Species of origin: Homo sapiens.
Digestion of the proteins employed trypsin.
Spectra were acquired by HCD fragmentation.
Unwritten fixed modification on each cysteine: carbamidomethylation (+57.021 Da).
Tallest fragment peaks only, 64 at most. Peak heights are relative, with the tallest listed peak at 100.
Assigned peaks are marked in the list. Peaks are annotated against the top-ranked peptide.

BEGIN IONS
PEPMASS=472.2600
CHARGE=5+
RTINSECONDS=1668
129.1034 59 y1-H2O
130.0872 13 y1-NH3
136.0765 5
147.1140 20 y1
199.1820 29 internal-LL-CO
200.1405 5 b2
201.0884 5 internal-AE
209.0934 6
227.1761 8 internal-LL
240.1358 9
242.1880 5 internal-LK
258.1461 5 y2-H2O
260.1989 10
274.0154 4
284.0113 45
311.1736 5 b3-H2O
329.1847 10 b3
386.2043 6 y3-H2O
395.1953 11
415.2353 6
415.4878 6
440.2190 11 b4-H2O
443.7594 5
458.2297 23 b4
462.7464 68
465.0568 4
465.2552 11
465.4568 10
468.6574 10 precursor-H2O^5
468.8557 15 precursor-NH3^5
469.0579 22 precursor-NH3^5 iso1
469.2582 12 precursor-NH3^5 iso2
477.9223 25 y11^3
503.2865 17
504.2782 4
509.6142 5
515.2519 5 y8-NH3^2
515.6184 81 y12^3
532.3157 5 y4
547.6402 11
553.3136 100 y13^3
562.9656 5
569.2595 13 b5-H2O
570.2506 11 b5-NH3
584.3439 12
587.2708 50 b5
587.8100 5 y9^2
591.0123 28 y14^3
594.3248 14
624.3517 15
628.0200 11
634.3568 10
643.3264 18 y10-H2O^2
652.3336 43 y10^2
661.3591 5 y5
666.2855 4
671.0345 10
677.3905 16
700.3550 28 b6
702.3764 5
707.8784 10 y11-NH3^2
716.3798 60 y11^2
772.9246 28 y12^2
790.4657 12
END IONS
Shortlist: {"KAEEELLLKEKQEQEKQEK": "very high, 99%"}
Elemental formula: C101H173N27O37
Precursor mass error: +6.4 ppm
Intensity explained: 69%
Protein match: MAP7 domain-containing protein 2 (MAP7D2, Q96T17)
Location: 483-501
Protein's organism: Homo sapiens